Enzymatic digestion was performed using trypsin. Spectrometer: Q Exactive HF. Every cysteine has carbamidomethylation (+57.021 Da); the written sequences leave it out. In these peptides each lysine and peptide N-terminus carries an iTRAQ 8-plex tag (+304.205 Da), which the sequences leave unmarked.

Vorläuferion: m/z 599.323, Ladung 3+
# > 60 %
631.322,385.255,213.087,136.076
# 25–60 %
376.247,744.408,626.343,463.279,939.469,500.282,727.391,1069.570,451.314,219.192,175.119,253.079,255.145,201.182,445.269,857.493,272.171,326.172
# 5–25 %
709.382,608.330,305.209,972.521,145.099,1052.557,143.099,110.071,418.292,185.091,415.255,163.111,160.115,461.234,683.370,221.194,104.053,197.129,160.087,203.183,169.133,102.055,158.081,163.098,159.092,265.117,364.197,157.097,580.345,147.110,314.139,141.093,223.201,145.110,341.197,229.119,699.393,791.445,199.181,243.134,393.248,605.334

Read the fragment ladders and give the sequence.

Charge 3+ and m/z 599.323 put the neutral mass of the precursor at 1794.947 Da.

y-ion ladder, read starting at the C-terminus, from H2O plus a proton (19.018):
y1 175.119: +156.101 = R
y2 272.171: +97.052 = P
y3 385.255: +113.084 = L/I
y4 500.282: +115.027 = D
y5 631.322: +131.040 = M
y6 744.408: +113.086 = L/I
y7 857.493: +113.085 = L/I
y8 972.521: +115.028 = D
y9 1069.570: +97.049 = P
Last y ion to whole peptide (MH+): 726.38 = residues left unassigned

From a start of one proton (1.007), the b ions read from the N-terminal end:
b1 376.247: +375.240 = A with the terminal +304.21
b2 463.279: +87.032 = S
b3 626.343: +163.064 = Y
b4 727.391: +101.048 = T
b6 939.469: +212.078 = possibly D + P
b7 1052.557: +113.088 = L/I

Spectrum assigned to ASYTPDLLMDLPR (calc. 1794.949 Da). Telling L from I takes more than these masses.

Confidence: almost certain
Peak annotations:
631.322: y5
385.255: y3
213.087: int PD
136.076: immonium Y
376.247: b1
744.408: y6
626.343: b3
463.279: b2
939.469: b6
500.282: y4
727.391: b4
1069.570: y9
175.119: y1
255.145: y2-NH3
445.269: b2-H2O
857.493: y7
272.171: y2
326.172: int PDL
709.382: b4-H2O
608.330: b3-H2O
972.521: y8
1052.557: b7
185.091: int PD-CO
104.053: immonium M
265.117: int YT
364.197: y6-NH3++
229.119: int DL
699.393: a4